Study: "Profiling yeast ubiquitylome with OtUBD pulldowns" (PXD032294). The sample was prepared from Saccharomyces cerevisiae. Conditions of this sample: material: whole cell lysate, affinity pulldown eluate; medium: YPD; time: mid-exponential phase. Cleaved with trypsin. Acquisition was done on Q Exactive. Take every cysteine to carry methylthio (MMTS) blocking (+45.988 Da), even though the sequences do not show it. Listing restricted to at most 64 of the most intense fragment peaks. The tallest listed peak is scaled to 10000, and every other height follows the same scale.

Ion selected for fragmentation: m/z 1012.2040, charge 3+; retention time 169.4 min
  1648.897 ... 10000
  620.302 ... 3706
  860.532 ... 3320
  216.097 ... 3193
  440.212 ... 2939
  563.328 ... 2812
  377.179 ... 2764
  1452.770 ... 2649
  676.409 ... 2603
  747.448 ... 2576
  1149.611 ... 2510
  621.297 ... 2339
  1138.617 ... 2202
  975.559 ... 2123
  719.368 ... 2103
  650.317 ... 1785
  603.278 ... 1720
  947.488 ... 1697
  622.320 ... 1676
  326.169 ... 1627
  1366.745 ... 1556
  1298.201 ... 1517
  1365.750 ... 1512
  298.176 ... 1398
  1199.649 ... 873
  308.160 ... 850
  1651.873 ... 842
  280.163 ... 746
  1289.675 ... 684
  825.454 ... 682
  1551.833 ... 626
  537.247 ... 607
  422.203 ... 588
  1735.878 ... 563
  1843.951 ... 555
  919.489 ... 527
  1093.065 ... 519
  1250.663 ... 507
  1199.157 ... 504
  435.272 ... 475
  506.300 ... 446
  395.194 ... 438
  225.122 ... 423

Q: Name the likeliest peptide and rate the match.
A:
  [-17.0265]-QITNPTVLDNLGHPVSGGLYDLALGAFLR: 0.99

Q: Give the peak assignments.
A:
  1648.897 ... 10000 y16
  620.302 ... 3706 b6-H2O
  860.532 ... 3320 y8
  216.097 ... 3193 internal TN
  440.212 ... 2939 b4
  563.328 ... 2812 y5
  377.179 ... 2764 ?
  1452.770 ... 2649 y14
  676.409 ... 2603 y6
  747.448 ... 2576 y7
  1149.611 ... 2510 y22++
  621.297 ... 2339 ?
  1138.617 ... 2202 y10
  975.559 ... 2123 y9
  719.368 ... 2103 b7-H2O
  650.317 ... 1785 ?
  603.278 ... 1720 ?
  947.488 ... 1697 b9-H2O
  622.320 ... 1676 ?
  326.169 ... 1627 b3
  1366.745 ... 1556 y13 isotope
  1298.201 ... 1517 y25++
  1365.750 ... 1512 y13
  298.176 ... 1398 a3
  1199.649 ... 873 y23++ isotope
  308.160 ... 850 b3-H2O
  1651.873 ... 842 ?
  280.163 ... 746 ?
  1289.675 ... 684 y25-NH3++
  825.454 ... 682 ?
  1551.833 ... 626 y15
  537.247 ... 607 ?
  422.203 ... 588 b4-H2O
  1735.878 ... 563 ?
  1843.951 ... 555 ?
  919.489 ... 527 ?
  1093.065 ... 519 y21++
  1250.663 ... 507 ?
  1199.157 ... 504 y23++
  435.272 ... 475 y3
  506.300 ... 446 y4
  395.194 ... 438 ?
  225.122 ... 423 b2

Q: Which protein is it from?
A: DNA-directed RNA polymerase I subunit RPA190 (RPA190, P10964), residues 31 to 59.

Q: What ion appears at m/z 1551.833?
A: The ion observed at m/z 1551.833 is y15. It represents the last 15 residues (VSGGLYDLALGAFLR), charge 1+.

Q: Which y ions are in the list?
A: y3, y4, y5, y6, y7, y8, y9, y10, y13, y14, y15, y16, y21, y22, y23 and y25.